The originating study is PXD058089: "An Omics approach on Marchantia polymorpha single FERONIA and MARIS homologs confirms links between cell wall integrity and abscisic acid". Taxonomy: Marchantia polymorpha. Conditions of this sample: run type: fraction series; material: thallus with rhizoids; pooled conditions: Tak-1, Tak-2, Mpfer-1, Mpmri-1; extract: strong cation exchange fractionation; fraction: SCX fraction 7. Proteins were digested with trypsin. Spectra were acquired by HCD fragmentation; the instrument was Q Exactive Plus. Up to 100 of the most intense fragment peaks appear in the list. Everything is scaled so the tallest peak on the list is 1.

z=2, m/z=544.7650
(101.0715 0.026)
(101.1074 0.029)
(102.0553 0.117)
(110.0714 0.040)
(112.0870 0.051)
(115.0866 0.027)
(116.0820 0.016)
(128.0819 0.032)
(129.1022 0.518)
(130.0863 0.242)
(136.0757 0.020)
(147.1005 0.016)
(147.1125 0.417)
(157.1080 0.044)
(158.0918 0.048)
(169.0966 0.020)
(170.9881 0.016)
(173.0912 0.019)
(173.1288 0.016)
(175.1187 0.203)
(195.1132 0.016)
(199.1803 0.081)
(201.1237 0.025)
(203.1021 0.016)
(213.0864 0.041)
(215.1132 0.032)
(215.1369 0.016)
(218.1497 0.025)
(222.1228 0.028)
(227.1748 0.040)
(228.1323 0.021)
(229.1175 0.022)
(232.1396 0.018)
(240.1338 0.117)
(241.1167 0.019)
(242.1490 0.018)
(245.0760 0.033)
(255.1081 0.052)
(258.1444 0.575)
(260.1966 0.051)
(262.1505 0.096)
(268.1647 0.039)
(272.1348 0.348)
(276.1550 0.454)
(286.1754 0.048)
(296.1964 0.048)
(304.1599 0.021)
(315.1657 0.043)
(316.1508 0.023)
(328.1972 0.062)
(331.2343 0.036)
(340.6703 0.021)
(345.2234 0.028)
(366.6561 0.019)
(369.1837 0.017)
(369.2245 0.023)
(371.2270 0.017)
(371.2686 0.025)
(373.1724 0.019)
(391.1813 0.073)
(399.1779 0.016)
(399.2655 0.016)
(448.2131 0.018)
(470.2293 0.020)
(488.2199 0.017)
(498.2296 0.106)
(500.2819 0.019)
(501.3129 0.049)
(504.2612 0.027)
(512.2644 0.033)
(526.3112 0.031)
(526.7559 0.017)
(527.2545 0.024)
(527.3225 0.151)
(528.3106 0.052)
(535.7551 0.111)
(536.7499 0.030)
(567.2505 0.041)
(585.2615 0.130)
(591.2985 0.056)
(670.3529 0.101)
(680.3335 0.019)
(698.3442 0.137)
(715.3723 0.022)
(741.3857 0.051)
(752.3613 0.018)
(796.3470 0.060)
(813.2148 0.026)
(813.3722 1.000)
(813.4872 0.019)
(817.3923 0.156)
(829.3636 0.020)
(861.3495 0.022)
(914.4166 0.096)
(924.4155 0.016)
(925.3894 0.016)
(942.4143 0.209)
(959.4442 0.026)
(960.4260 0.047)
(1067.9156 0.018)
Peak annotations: 101.1074 [K immonium], 102.0553 [E immonium], 112.0870 [R-NH3 immonium], 129.1022 [y1-H2O], 130.0863 [y1-NH3], 147.1125 [y1], 173.1288 [int. SL-CO], 201.1237 [int. SL], 213.0864 [int. DP], 229.1175 [int. LD], 245.0760 [int. DE], 255.1081 [b2-NH3], 258.1444 [y2-H2O], 272.1348 [b2], 276.1550 [y2], 316.1508 [int. SLD], 340.6703 [b6-H2O++], 369.1837 [b3], 373.1724 [y3-H2O], 391.1813 [y3], 498.2296 [b4], 504.2612 [y4], 535.7551 [parent-H2O++], 567.2505 [b5-H2O], 585.2615 [b5], 591.2985 [y5], 670.3529 [a6], 680.3335 [b6-H2O], 698.3442 [b6], 796.3470 [b7-NH3], 813.3722 [b7], 817.3923 [y7], 914.4166 [y8-H2O], 925.3894 [b8-NH3], 942.4143 [b8]
Putative peptide: RDPESLDEK
Est. probability: 99%
Mods: none | Monoisotopic mass: 1087.5146 Da | Explained intensity: 70% | Cleavages seen: 7 of 8 | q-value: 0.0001 | Protein: Large ribosomal subunit protein mL54 (AXG93_620s1290, A0A176VSF3) | Position in protein: 89-97 | Measured neutral mass: 1087.515 Da | Residues whose order the peaks leave open: R1-D2